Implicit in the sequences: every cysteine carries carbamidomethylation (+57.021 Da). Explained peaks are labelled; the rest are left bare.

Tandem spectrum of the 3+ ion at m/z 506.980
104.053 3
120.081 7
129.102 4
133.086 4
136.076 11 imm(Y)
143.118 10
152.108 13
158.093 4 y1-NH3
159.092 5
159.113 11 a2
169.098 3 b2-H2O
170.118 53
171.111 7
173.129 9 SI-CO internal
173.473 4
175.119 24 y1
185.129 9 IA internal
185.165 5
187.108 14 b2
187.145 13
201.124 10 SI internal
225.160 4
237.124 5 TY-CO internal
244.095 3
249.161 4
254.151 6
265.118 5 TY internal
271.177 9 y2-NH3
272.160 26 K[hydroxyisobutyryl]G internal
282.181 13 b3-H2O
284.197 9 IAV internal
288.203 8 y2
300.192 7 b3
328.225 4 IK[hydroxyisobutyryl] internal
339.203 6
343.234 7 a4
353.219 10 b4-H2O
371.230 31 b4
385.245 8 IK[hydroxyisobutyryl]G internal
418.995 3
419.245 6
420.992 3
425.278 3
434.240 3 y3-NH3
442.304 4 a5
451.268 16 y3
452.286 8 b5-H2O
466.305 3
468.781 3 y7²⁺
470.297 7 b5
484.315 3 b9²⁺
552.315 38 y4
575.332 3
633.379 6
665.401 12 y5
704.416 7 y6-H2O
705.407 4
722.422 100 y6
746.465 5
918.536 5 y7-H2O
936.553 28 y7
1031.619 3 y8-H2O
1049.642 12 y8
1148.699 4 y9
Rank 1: VSIAVIK[hydroxyisobutyryl]GLTYLR (confidence 90%)
Monoisotopic mass: 1517.9181 Da | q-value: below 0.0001 | Protein match: Dual specificity mitogen-activated protein kinase kinase 1 (Map2k1, P31938) | Location: 169-181 | Measured neutral mass: 1517.918 Da | Stretches of unproven order: V1-S2

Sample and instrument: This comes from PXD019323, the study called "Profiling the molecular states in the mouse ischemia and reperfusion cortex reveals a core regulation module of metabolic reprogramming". This sample is of Mus musculus origin. The protease used was trypsin. Instrument = Q Exactive Plus; fragmentation = HCD.